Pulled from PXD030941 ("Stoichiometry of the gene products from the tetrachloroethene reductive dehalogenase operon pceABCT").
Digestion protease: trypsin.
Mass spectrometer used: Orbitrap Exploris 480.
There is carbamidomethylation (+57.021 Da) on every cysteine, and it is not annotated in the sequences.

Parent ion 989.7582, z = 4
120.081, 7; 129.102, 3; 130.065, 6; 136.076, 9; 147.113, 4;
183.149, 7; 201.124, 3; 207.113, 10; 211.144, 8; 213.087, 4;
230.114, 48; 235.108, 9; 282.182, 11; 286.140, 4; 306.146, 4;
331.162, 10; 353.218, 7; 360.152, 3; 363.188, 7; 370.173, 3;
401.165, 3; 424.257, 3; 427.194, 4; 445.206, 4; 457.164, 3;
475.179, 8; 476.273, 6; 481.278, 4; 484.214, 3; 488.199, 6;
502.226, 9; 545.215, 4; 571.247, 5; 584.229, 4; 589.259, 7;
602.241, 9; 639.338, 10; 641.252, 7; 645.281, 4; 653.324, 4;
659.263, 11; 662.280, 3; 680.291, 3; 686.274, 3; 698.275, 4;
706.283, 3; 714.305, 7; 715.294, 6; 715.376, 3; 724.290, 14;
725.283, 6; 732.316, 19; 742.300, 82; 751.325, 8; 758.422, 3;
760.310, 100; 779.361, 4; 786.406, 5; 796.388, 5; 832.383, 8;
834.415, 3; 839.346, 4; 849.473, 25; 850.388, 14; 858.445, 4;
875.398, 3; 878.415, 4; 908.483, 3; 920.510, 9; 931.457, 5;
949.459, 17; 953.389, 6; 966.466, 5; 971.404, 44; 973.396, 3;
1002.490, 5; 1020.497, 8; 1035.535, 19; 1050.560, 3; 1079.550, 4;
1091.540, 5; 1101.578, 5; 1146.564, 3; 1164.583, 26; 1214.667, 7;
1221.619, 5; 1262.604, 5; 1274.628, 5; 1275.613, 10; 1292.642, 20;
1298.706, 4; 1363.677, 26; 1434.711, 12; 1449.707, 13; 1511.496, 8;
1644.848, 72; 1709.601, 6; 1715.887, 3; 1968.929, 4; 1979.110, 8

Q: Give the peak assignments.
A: {"147.113": "y1 +K", "363.188": "y3 +TD", "476.273": "y4 +L", "639.338": "y5 +Y", "849.473": "y7 +PI", "920.510": "y8 +A", "1035.535": "y9 +D", "1164.583": "y10 +E", "1292.642": "y11 +Q", "1363.677": "y12 +A", "1434.711": "y13 +A", "1644.848": "y15 +PL", "1715.887": "y16 +A", "858.445": "y16^2", "235.108": "b2 +AY", "306.146": "b3 +A", "680.291": "b7", "751.325": "b8 +A", "850.388": "b9 +V", "949.459": "b10 +V", "1020.497": "b11 +A", "1091.540": "b12 +A", "1262.604": "b14 +GN", "129.102": "y1-H2O", "1146.564": "y10-H2O", "1274.628": "y11-H2O", "1275.613": "y11-NH3", "662.280": "b7-H2O", "832.383": "b9-H2O", "931.457": "b10-H2O", "1002.490": "b11-H2O", "1968.929": "b21-NH3", "207.113": "a2", "230.114": "int(ASA)", "282.182": "int(APL)", "286.140": "int(VDA)", "353.218": "int(AAPL)", "481.278": "int(PLAAQ)", "653.324": "int(PNNLVD)", "136.076": "imm Y"}

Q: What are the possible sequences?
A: AYASADTAVVAAGNPNNLVDALAAAPLAAQEDAPIYLTDK (confidence 99%)

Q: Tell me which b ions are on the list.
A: b2, b3, b7, b8, b9, b10, b11, b12 and b14.